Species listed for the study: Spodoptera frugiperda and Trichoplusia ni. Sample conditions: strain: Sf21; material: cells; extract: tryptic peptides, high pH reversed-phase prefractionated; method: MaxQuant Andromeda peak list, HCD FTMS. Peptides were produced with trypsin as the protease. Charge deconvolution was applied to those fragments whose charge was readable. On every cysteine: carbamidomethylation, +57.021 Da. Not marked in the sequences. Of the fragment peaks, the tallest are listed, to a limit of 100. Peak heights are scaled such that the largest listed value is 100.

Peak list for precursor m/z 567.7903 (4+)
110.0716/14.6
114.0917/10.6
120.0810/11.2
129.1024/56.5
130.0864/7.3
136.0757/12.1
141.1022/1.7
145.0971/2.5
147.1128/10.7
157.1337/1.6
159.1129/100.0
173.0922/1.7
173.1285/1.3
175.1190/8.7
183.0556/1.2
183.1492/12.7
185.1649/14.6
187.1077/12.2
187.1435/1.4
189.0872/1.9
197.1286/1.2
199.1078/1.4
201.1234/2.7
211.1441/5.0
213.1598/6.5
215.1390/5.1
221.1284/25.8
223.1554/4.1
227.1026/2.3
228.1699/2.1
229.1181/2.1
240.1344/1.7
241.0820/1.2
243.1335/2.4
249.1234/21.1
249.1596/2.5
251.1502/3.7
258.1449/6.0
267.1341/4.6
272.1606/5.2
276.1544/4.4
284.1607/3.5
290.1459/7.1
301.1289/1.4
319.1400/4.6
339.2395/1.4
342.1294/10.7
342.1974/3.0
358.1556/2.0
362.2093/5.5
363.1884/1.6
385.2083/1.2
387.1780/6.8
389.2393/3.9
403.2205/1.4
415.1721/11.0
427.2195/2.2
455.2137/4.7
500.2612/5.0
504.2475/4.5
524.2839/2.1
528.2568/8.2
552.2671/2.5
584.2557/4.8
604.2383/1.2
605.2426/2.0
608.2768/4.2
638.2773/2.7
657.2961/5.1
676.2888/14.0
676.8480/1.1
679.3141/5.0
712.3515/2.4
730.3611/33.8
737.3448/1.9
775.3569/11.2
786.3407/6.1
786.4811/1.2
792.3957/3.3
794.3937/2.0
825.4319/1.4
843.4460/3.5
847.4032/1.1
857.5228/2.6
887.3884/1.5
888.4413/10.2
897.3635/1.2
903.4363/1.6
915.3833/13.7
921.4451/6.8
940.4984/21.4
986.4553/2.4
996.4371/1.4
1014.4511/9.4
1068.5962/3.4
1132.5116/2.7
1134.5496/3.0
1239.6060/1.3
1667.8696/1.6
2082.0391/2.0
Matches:
* SVGGYHIEEEVKPLPEDLEK: 0.90
Modified residues: none
Molecular formula: C101H158N24O35
Calculated mass: 2267.1321 Da
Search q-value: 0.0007
Order not fixed by the main ion series: S1-V2, G3-H6, I7-V11, P15-D17
Fragment ions: 110.0716 = immonium H, 129.1024 = y(1)-H2O, 130.0864 = y(1)-NH3, 136.0757 = immonium Y, 147.1128 = y(1), 159.1129 = a(2), 187.1077 = b(2), 258.1449 = y(2)-H2O, 276.1544 = y(2), 339.2395 = int(KPL), 342.1294 = int(PED), 389.2393 = y(3), 415.1721 = int(GGYH), 455.2137 = int(LPED), 552.2671 = int(PLPED), 584.2557 = int(PEDLE), 712.3515 = y(6)-H2O, 730.3611 = y(6), 825.4319 = y(7)-H2O, 843.4460 = y(7), 940.4984 = y(8), 1068.5962 = y(9), 1667.8696 = y(14), 2082.0391 = y(18)